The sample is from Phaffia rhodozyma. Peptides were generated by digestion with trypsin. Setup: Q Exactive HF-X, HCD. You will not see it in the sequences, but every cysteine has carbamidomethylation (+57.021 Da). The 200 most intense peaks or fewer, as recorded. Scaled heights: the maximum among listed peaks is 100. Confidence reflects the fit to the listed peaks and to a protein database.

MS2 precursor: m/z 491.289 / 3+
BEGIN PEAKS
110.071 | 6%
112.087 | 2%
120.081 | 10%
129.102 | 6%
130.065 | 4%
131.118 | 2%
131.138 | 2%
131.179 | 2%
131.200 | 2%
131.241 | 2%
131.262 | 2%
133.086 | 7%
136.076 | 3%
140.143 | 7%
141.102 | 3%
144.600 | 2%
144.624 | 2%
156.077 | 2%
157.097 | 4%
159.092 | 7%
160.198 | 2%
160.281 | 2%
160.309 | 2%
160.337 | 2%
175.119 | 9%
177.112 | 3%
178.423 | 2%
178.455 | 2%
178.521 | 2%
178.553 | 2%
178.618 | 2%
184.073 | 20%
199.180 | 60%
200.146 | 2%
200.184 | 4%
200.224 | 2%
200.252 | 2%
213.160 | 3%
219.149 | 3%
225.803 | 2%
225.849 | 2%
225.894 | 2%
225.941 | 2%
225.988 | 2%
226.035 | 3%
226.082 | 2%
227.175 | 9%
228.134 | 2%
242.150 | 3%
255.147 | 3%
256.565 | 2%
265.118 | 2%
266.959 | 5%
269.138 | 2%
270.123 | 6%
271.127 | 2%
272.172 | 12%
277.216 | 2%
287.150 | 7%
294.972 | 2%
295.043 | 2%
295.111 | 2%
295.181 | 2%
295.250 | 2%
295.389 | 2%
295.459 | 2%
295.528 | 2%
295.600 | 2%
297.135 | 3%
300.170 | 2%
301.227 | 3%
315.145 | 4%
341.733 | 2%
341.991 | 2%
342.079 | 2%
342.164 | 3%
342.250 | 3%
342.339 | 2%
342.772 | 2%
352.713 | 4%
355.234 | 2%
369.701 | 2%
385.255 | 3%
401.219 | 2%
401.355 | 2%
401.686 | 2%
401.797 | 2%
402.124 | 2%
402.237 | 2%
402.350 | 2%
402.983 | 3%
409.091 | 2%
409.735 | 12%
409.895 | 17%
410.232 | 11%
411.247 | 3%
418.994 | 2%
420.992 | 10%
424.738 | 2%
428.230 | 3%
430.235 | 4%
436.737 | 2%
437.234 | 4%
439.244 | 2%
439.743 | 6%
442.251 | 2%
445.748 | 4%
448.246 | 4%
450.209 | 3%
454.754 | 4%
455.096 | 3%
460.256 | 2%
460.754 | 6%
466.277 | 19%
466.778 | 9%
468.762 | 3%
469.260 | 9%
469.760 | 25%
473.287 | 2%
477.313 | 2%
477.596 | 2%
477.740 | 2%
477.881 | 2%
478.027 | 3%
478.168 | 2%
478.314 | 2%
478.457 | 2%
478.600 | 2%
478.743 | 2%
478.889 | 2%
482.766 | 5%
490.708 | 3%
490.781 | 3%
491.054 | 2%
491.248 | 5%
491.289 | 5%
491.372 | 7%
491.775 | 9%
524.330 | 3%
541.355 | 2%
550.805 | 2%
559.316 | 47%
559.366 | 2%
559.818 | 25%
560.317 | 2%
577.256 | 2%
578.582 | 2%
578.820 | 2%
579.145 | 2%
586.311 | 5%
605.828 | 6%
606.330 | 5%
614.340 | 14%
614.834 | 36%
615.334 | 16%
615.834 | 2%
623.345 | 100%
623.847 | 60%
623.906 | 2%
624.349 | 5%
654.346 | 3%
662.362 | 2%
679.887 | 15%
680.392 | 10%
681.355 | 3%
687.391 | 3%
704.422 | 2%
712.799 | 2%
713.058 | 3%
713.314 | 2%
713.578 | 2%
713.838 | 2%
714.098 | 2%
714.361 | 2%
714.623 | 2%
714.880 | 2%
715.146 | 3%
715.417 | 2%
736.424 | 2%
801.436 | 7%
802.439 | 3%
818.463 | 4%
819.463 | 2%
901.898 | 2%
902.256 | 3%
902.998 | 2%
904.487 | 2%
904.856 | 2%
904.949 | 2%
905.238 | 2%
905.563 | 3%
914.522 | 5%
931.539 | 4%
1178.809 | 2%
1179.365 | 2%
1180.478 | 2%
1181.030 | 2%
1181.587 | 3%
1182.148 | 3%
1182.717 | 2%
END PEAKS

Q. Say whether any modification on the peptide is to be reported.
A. None.

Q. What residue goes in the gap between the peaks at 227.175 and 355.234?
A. Observed difference: 128.059. Matching residue: glutamine (Q). Residue mass: 128.059.

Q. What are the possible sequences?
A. LIQWLNYLRPR
Probability correct: 0.99
Alternatives: n/a

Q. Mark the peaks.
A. 112.087 (immonium R-NH3), 136.076 (immonium Y), 159.092 (immonium W), 175.119 (y1), 199.180 (a2), 200.184 (a2 isotope), 227.175 (b2), 228.134 (int LN), 242.150 (int IQ), 255.147 (y2-NH3), 272.172 (y2), 287.150 (int QW-CO), 300.170 (int WL), 315.145 (int QW), 352.713 (y5²⁺), 355.234 (b3), 401.219 (y6-NH3²⁺), 409.735 (y6²⁺), 411.247 (y3-NH3), 428.230 (int IQW), 466.277 (y7²⁺), 466.778 (y7²⁺ isotope), 491.289 (precursor³⁺), 524.330 (y4-NH3), 541.355 (y4), 550.805 (y8-NH3²⁺), 559.316 (y8²⁺), 559.818 (y8²⁺ isotope), 560.317 (y8²⁺ 2nd isotope), 614.834 (y9-NH3²⁺), 615.334 (y9-NH3²⁺ isotope), 615.834 (y9-NH3²⁺ 2nd isotope), 623.345 (y9²⁺), 623.847 (y9²⁺ isotope), 624.349 (y9²⁺ 2nd isotope), 679.887 (y10²⁺), 680.392 (y10²⁺ isotope), 687.391 (y5-NH3), 704.422 (y5), 736.424 (precursor²⁺), 801.436 (y6-NH3), 802.439 (y6-NH3 isotope), 818.463 (y6), 819.463 (y6 isotope), 914.522 (y7-NH3), 931.539 (y7)

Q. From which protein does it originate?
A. GTPase (A0A0F7SUR3), residues 201 to 211.

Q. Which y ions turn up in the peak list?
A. y1, y2, y4, y5, y6, y7, y8, y9 and y10.